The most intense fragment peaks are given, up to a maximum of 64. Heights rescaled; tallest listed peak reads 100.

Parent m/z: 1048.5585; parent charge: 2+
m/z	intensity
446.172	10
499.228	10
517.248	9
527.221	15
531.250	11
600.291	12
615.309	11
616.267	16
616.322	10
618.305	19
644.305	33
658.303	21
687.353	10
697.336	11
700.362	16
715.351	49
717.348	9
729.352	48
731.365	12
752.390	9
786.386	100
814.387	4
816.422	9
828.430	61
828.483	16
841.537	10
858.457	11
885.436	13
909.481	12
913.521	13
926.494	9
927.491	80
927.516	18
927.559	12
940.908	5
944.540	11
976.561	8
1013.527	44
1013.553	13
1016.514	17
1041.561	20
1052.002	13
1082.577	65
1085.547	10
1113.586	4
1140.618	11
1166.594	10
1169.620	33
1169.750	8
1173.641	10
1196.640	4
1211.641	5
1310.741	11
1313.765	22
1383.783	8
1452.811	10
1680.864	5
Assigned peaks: 786.386 [y7] | 1013.527 [y10] | 1169.620 [y12] | 1452.811 [y15] | 644.305 [b6] | 715.351 [b7] | 828.430 [b8] | 927.491 [b9] | 1140.618 [b12] | 1211.641 [b13] | 527.221 [b5-H2O] | 697.336 [b7-H2O] | 909.481 [b9-H2O] | 687.353 [a7] | 446.172 [internal VAC(cam)D]
Interpretation: VVAC(cam)DVALVGVGAVPNDELAK
Confidence: very likely
Monoisotopic mass: 2095.0983 Da | Mass error: +2.0 ppm | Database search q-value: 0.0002 | Protein match: Phenylpropionate dioxygenase ferredoxin reductase subunit (CCNA_03640, A0A0H3CFH7)

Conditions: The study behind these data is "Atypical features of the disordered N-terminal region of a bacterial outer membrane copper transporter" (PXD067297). The biological source of the sample is Caulobacter vibrioides NA1000. Conditions of this sample: strain: NA1000; medium: PYE. The protease used was trypsin. Acquired on timsTOF Pro.